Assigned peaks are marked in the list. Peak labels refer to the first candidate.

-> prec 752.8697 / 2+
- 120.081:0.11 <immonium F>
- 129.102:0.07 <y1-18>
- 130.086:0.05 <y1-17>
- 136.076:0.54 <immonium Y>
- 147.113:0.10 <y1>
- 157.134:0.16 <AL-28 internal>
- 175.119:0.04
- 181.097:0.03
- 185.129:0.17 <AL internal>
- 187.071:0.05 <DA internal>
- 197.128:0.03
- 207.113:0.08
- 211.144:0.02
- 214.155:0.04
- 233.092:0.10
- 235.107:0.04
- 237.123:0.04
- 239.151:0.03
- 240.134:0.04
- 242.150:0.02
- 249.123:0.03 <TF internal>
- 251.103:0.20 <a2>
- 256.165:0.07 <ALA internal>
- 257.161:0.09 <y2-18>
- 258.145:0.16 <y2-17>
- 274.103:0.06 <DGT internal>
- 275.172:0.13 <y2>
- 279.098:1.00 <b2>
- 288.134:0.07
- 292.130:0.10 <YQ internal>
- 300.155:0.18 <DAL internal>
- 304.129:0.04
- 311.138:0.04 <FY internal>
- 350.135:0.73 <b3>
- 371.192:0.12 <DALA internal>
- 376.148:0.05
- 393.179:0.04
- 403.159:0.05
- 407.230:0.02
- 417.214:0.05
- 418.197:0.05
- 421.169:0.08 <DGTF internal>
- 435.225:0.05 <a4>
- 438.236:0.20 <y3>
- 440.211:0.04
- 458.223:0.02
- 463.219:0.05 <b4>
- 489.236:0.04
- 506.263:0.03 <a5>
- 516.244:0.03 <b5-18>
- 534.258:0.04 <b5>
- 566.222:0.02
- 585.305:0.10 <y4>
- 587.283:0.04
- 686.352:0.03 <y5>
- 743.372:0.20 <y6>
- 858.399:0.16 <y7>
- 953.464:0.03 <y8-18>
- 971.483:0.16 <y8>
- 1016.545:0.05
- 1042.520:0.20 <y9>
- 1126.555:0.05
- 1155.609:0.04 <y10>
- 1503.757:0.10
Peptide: YDALALDGTFYQK, 0.99
Modified residues: none
Formula: C70H101N15O22
Monoisotopic mass: 1503.7246 Da
Mass error: +0.2 ppm
Intensity explained: 82%
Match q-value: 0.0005
Order not fixed by the main ion series: Y1-D2

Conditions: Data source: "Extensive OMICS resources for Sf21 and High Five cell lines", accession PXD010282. The study's record names Spodoptera frugiperda and Trichoplusia ni. Digestion protease: trypsin. Note that fragments of known charge are reported as if singly charged.